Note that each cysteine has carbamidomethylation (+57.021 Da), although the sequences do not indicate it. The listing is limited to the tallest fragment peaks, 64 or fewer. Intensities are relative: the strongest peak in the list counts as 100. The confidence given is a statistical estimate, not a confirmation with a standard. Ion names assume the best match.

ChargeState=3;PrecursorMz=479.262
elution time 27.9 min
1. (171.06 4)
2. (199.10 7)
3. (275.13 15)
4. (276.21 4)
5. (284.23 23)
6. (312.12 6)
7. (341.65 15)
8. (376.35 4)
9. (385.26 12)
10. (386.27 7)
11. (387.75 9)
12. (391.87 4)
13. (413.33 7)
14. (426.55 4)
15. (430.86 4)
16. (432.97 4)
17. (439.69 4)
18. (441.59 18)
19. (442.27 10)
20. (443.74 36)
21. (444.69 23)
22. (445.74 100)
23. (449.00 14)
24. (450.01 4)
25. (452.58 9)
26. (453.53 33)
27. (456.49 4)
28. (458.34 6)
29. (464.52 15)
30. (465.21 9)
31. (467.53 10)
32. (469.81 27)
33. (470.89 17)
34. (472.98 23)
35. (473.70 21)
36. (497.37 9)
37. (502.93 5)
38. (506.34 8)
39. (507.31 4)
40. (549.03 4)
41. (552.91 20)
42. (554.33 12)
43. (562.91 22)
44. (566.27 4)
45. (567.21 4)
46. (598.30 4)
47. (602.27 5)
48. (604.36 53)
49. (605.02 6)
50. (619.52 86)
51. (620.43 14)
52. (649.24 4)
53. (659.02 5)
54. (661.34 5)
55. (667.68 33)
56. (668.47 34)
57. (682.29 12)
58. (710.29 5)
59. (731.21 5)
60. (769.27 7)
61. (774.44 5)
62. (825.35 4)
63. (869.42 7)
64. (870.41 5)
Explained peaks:
| m/z | ion |
|---|---|
| 275.13 | y2 |
| 567.21 | y4 |
| 682.29 | y5 |
| 341.65 | y5^2 |
| 769.27 | y6 |
| 385.26 | y6^2 |
| 441.59 | y7^2 |
| 506.34 | y8^2 |
| 562.91 | y9^2 |
| 619.52 | y10^2 |
| 667.68 | y11^2 |
| 445.74 | y11^3 |
| 199.10 | b2 |
| 312.12 | b3 |
| 554.33 | b5 |
| 869.42 | b8 |
| 497.37 | y8-H2O^2 |
| 171.06 | a2 |
| 284.23 | a3 or y4^2 |
| 870.41 | b8 M+1 |
Sequence: TPLLELSN[+0.9840]YEKK (firm, 99%)
Monoisotopic mass: 1434.7606 Da | Intensity explained: 45% | Order not shown by the fragments: Y9-E10

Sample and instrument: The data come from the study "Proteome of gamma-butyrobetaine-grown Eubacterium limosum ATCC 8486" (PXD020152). In terms of species, the sample is from Eubacterium limosum. Sample details: strain: ATCC 8486; genome: CP019962.1; material: cells; treatment: gamma-butyrobetaine as growth substrate; dose: 50 mM; medium: defined anaerobic low salt medium. The digesting enzyme was trypsin. Instrument of acquisition: Orbitrap Fusion. Fragments were measured at unit resolution, so match them within 0.5 m/z.